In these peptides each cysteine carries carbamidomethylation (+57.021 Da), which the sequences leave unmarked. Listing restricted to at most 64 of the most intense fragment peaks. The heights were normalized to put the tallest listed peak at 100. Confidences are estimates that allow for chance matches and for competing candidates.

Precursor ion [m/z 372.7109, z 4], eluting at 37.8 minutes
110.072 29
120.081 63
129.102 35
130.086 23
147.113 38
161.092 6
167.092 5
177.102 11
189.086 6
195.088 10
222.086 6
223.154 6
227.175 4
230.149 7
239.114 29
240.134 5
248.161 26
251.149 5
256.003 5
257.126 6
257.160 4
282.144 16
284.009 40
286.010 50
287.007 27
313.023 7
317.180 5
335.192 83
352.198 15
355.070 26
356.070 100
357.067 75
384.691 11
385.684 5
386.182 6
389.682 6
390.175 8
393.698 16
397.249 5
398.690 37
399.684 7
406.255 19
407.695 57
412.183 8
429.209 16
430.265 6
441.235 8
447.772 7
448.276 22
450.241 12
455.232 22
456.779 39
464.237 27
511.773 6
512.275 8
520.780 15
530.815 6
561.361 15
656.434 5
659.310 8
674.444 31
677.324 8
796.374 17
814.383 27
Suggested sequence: KQDGFTHILLSTK
ID confidence: 0.99
Modified residues: none; Formula: C67H110N18O20; Precursor mass error: +0.1 ppm; Taxon: Homo sapiens; Measured neutral mass: 1486.814 Da; Residues whose order the peaks leave open: K1-Q2, D3-G4
Labelled peaks: 147.11: y1, 248.16: y2, 335.19: y3, 448.28: y4, 561.36: y5, 674.44: y6, 406.26: y7++, 456.78: y8++, 257.16: b2, 429.21: b4, 677.32: b6, 814.38: b7, 407.70: b7++, 464.24: b8++, 520.78: b9++, 129.10: y1-H2O, 130.09: y1-NH3, 230.15: y2-H2O, 317.18: y3-H2O, 430.27: y4-H2O, 656.43: y6-H2O, 397.25: y7-H2O++, 447.77: y8-H2O++, 240.13: b2-NH3, 120.08: b2-H2O++, 412.18: b4-NH3, 659.31: b6-H2O, 796.37: b7-H2O, 398.69: b7-H2O++, 455.23: b8-H2O++, 511.77: b9-H2O++, 161.09: ST-CO internal, 189.09: ST internal, 223.15: HI-CO internal, 227.18: IL internal, 239.11: TH internal, 251.15: HI internal, 352.20: THI internal, 386.18: FTH internal, 110.07: H immonium

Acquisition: Biological source: Homo sapiens. Digestion enzyme: trypsin. Peptide fragmentation: HCD.